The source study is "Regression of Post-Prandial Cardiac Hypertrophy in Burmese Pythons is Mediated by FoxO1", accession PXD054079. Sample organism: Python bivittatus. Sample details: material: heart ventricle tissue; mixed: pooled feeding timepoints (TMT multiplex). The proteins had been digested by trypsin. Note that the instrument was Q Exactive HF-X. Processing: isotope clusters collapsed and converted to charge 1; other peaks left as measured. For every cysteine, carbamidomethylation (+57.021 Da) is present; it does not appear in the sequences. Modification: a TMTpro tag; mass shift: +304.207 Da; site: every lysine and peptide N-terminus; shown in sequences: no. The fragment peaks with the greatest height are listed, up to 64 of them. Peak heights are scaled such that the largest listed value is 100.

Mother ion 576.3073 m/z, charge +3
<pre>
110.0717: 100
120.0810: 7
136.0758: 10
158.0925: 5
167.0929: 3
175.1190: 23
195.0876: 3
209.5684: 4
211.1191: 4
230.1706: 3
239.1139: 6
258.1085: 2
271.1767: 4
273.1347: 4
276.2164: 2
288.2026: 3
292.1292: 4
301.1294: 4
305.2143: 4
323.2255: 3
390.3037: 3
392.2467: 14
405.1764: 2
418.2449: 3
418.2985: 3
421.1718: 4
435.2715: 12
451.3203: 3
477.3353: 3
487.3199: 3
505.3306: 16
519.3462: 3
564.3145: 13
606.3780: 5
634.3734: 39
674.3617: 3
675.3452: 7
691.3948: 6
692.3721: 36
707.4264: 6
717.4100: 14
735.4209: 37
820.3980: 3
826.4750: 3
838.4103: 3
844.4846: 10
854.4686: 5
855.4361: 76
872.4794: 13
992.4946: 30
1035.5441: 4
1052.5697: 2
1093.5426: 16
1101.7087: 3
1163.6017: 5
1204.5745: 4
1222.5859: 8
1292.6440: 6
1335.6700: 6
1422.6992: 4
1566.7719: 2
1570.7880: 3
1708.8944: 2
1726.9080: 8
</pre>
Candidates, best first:
#1 SLETHYQEFLR	0.99
Molecular formula: C72[13C]7H120N18[15N]2O23
Calculated monoisotopic mass: 1725.9011 Da
Error: -0.6 ppm
Share of listed intensity explained: 91%
Backbone bonds with an ion: 10 of 10
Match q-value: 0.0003
Taxon: Python bivittatus
Measured neutral mass: 1725.900 Da
Order not shown by the fragments: none
Interpreted peaks: H immonium 110.07 | y6 855.44 | b3 634.37 | b4 735.42 | y5 692.37 | y7 992.49 | y1 175.12 | y8 1093.54 | b2 505.33 | b1 392.25 | b4-H2O 717.41 | b5 872.48 | y4 564.31 | y3 435.27 | a5 844.48 | Y immonium 136.08 | y9 1222.59 | precursor 1726.91 | F immonium 120.08 | y5-NH3 675.35 | a4 707.43 | internal TH 239.11 | y10 1335.67 | b8 1292.64 | b5-H2O 854.47 | y1-NH3 158.09 | a3 606.38 | b7 1163.60 | whole tag 305.21 | internal YQE 421.17 | internal TH-CO 211.12 | y2-NH3 271.18 | internal HY-CO 273.13 | internal YQ 292.13 | b6 1035.54 | internal HY 301.13 | y9-H2O 1204.57 | y2 288.20 | y5-H2O 674.36 | y6-NH3 838.41 | y3-NH3 418.24 | a2 477.34 | b2-H2O 487.32 | internal QEF 405.18 | internal QE 258.11